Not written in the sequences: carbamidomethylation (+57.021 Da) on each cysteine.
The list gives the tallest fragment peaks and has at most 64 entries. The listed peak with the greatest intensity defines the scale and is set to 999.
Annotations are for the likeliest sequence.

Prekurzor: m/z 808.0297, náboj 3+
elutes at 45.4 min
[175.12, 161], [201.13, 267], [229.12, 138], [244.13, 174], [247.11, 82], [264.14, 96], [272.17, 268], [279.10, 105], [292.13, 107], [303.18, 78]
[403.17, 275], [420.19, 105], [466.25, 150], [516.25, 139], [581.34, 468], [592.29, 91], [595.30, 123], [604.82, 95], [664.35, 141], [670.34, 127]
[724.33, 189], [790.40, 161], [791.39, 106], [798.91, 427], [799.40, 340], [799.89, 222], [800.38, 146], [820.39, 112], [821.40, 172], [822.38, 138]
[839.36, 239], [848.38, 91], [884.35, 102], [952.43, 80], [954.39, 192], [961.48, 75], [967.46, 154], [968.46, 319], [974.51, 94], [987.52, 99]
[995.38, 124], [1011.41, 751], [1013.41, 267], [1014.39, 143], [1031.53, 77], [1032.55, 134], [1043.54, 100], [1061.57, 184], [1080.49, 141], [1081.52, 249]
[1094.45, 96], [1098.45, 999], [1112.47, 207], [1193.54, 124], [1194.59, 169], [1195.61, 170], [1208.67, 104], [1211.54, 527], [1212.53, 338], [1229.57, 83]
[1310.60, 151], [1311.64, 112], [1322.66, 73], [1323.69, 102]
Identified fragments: [(175.12, "y1"), (303.18, "y2"), (466.25, "y3"), (724.33, "y5"), (839.36, "y6"), (954.39, "y7"), (1011.41, "y8"), (1098.45, "y9"), (1310.60, "y11"), (229.12, "b2"), (884.35, "b8"), (1112.47, "b10"), (1211.54, "b11"), (848.38, "y15-17(2+)"), (1094.45, "b10-18"), (201.13, "a2")]
Ranked matches:
* EVFSSCSSEVVLSGDDEEYQR, 99%
Elemental formula: C100H152N26O42S; Theoretical neutral mass: 2421.0278 Da; Matched intensity: 36%; Source protein: Neuroblast differentiation-associated protein AHNAK (AHNAK, Q09666); Measured neutral mass: 2421.067 Da; Order not fixed by the main ion series: E1-V2, F3-S8, E9-V10

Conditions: Derived from Homo sapiens. The digesting enzyme was trypsin. The peptide ions were fragmented by HCD; the mass spectrometer was Q Exactive.